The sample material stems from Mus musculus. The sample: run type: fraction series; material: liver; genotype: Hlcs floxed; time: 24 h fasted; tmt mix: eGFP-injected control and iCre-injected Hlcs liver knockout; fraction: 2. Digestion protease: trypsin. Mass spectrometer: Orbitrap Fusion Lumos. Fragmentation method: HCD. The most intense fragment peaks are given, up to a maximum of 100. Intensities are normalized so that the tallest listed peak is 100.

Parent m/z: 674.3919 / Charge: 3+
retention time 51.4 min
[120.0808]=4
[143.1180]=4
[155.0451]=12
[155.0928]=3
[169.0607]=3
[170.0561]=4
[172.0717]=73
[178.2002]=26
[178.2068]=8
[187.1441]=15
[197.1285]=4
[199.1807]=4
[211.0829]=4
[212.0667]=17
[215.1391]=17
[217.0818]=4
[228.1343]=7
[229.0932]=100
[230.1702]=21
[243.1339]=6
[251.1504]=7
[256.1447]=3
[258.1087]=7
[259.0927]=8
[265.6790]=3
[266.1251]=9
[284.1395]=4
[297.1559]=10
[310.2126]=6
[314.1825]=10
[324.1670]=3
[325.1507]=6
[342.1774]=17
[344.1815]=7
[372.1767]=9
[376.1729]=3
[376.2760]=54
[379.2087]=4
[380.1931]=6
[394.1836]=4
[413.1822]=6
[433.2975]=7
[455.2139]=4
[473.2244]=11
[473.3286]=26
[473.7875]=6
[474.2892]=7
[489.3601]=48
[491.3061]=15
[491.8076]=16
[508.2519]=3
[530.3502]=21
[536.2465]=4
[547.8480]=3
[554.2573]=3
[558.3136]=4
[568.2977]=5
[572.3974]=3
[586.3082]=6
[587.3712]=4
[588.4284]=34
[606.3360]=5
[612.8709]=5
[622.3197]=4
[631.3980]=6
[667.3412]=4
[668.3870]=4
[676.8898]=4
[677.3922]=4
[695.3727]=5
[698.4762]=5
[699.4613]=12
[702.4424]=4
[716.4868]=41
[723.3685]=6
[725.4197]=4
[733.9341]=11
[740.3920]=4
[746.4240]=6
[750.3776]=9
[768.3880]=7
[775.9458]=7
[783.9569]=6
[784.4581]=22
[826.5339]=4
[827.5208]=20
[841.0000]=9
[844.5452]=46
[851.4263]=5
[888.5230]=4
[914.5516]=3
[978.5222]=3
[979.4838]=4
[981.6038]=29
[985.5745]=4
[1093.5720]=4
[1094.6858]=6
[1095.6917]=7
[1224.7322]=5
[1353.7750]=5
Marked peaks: 376.2760: y(1), 489.3601: y(2), 588.4284: y(3), 716.4868: y(4), 844.5452: y(5), 981.6038: y(6), 491.3061: y(6)^2, 1094.6858: y(7), 547.8480: y(7)^2, 676.8898: y(9)^2, 783.9569: y(11)^2, 172.0717: b(2), 229.0932: b(3), 342.1774: b(4), 698.4762: y(4)-H2O, 699.4613: y(4)-NH3, 827.5208: y(5)-NH3, 888.5230: y(13)-NH3^2, 155.0451: b(2)-NH3, 211.0829: b(3)-H2O, 212.0667: b(3)-NH3, 324.1670: b(4)-H2O, 325.1507: b(4)-NH3, 314.1825: a(4), 668.3870: precursor-H2O^3, 187.1441: int. IT-CO, 197.1285: int. IT-H2O, 215.1391: int. IT, 228.1343: int. QV, 243.1339: int. LE, 251.1504: int. LH, 259.0927: int. EE, 266.1251: int. HQ, 344.1815: int. TLE, 372.1767: int. LEE, 379.2087: int. LHQ, 380.1931: int. ELH, 394.1836: int. HQQ, 473.2244: int. TLEE, 508.2519: int. ELHQ, 230.1702: cleaved tag, 491.8076: y(6)^2 isotope, 677.3922: y(9)^2 isotope, 1095.6917: y(7) isotope
Best candidate: NGGLITLEELHQQVLK(tmt) 99%
Mods: a TMT 6/10/11-plex tag on K16; Molecular formula: C87[13C]4H154N23[15N]O27; Monoisotopic mass: 2020.1520 Da; Precursor error: +0.9 ppm; Explained intensity: 67%; Bonds covered: 12 of 15; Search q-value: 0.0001; Protein's organism: Mus musculus; Measured neutral mass: 2020.154 Da